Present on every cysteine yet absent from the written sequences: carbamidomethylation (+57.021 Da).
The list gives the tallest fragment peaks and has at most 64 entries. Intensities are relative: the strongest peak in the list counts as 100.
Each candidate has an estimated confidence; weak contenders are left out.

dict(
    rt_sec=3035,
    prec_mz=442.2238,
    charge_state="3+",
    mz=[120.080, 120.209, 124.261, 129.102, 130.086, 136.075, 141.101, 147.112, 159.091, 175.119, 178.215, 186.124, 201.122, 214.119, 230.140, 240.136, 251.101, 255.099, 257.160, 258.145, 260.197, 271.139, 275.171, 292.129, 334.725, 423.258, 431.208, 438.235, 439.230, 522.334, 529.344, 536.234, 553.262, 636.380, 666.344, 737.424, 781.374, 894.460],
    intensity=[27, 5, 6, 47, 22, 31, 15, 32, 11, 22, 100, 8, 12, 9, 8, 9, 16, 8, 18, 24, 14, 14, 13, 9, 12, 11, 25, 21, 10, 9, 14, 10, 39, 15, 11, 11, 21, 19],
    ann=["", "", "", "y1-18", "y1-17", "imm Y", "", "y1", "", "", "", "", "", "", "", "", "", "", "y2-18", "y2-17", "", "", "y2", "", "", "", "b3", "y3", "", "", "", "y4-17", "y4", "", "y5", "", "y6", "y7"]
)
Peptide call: MGK[GG]IDIDYQK
Est. probability: 0.99
Mods: a diglycine remnant of ubiquitin on K3 | Chemical formula: C57H93N15O19S | Precursor error: +0.2 ppm | Explained intensity: 47% | Bond coverage: 7 of 9 | Stretches of unproven order: M1-K3

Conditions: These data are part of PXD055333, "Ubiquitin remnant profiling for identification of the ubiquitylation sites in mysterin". This one is from Homo sapiens. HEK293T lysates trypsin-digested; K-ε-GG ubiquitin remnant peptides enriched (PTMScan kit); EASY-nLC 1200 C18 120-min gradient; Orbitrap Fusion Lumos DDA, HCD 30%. Protein cleavage by trypsin. The instrument was Orbitrap Fusion Lumos, and the fragmentation method was HCD.